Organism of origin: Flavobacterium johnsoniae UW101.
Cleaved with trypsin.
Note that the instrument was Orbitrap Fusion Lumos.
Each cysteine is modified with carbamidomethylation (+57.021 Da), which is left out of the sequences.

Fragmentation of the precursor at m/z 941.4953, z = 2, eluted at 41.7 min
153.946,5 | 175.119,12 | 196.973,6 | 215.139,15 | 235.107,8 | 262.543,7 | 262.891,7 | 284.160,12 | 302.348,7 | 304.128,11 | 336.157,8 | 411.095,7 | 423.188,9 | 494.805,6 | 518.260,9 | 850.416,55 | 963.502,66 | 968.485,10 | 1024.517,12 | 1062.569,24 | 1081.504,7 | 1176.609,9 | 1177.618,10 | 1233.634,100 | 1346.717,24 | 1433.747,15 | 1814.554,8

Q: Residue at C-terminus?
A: Arginine, symbol R.

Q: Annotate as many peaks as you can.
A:
175.119 → y1
215.139 → b2
235.107 → int(SF)
284.160 → b3-H2O
336.157 → int(TSF)
423.188 → int(TSFS)
518.260 → b5-H2O
850.416 → y7
963.502 → y8
1062.569 → y9
1176.609 → y10
1177.618 → y10 13C
1233.634 → y11
1346.717 → y12
1433.747 → y13

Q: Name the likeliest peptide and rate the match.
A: ITSFSIGNVLGNYNQVR
Confidence in the match: very high, 99%

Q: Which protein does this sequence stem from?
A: YD repeat protein (Fjoh_0606, A5FMC0), residues 1611 to 1627.

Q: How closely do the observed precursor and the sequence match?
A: Theory gives m/z 941.4945; the error is then +0.8 ppm.

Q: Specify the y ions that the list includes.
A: y1, y7, y8, y9, y10, y11, y12 and y13.

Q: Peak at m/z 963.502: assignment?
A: It is y8 at m/z 963.502: the last 8 residues (LGNYNQVR), charge 1+.